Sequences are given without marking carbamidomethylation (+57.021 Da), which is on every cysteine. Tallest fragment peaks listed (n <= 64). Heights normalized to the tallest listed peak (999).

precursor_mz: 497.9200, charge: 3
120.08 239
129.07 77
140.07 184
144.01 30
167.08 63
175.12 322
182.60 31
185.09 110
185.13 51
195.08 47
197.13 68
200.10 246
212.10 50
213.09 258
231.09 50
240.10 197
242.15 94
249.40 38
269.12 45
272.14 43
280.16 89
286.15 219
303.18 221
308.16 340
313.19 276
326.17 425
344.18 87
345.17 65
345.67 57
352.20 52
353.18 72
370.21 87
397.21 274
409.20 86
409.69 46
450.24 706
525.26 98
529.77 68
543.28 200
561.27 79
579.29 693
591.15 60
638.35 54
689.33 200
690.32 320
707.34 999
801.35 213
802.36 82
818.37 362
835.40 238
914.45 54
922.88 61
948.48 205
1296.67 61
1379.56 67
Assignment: ETLAQLQQEFQR via the M+1 peak
Match probability: 90%
Chemical formula: C64H103N19O22
Calculated mass: 1489.7525 Da
Backbone bonds with an ion: 9 of 11
From protein: Prefoldin subunit 6 (PFDN6, O15212)
Residues: 106-117
Measured neutral mass: 1490.738 Da (M+1 peak)
Residues whose order the peaks leave open: E1-T2, A4-Q5
Fragment annotation: y(1) at 175.12, y(2) at 303.18, y(3) at 450.24, y(4) at 579.29, y(5) at 707.34, y(6) at 835.40, y(7) at 948.48, b(2) at 231.09, b(3) at 344.18, b(5) at 543.28, y(2)-NH3 at 286.15, y(4)-H2O at 561.27, y(5)-H2O at 689.33, y(5)-NH3 at 690.32, y(6)-H2O^2 at 409.20, y(6)-NH3^2 at 409.69, y(8)-H2O^2 at 529.77, b(2)-H2O at 213.09, b(3)-H2O at 326.17, b(4)-H2O at 397.21, b(5)-H2O at 525.26, b(6)-H2O at 638.35, internal LA at 185.13, internal AQ at 200.10, internal QL at 242.15, internal LAQ at 313.19, internal QLQ at 370.21, immonium F at 120.08

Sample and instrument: Derived from Homo sapiens. The proteins had been digested by trypsin. Fragmentation was carried out by HCD.